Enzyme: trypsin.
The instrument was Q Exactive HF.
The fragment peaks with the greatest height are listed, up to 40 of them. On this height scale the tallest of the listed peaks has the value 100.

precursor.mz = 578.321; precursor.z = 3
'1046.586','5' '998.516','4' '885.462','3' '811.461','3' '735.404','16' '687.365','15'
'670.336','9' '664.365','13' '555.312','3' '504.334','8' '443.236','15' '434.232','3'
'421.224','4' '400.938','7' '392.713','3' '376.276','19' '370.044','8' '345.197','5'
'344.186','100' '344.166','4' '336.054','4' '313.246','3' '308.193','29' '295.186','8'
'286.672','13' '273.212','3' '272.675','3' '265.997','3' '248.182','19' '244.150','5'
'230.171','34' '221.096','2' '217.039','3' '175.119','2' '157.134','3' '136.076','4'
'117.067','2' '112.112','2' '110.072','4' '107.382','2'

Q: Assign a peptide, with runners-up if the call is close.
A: {"[TMT6plex]-RGEDPTIAC[Carbamidomethyl]QK[TMT6plex]": "very strong, 99%"}

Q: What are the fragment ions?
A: 230.171 is intact tag, 286.672 is b3^2, 344.186 is b4^2, 376.276 is y1, 392.713 is b5^2, 434.232 is b6-H2O^2, 443.236 is b6^2, 504.334 is y2, 555.312 is b3-NH3, 664.365 is y3, 670.336 is b4-NH3, 687.365 is b4, 735.404 is y4, 885.462 is b6, 1046.586 is y7

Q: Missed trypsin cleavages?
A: Uncut after R1; total 1.